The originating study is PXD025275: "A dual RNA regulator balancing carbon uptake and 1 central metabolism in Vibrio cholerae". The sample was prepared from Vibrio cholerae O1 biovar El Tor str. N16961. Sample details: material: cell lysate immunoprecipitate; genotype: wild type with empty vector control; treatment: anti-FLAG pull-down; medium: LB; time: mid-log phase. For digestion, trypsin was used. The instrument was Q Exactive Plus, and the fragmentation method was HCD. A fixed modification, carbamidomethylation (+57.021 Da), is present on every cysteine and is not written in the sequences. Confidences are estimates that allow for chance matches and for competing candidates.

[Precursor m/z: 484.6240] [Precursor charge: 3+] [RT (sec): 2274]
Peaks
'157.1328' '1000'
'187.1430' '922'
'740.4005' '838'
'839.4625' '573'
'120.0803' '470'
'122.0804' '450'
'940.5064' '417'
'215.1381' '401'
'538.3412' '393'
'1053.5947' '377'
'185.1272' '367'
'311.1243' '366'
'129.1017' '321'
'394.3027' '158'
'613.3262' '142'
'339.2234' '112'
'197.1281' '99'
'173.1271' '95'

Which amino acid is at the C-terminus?
Arginine [R].

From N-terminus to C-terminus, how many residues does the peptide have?
13 residues long.

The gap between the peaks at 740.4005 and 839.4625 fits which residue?
The gap equals 99.0620 and corresponds to valine (V), which has a residue mass of 99.0684.

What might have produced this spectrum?
ALTILTVSDHILR, 99%

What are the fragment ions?
157.1328 (a_2), 185.1272 (b_2), 187.1430 (int LT-CO), 197.1281 (int LT-H2O), 215.1381 (int LT), 538.3412 (y_4), 740.4005 (y_6), 839.4625 (y_7), 940.5064 (y_8), 1053.5947 (y_9)

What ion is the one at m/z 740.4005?
The ion observed at m/z 740.4005 is y_6. It represents the last 6 residues (SDHILR), charge 1+.

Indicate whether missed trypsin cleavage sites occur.
Zero missed sites.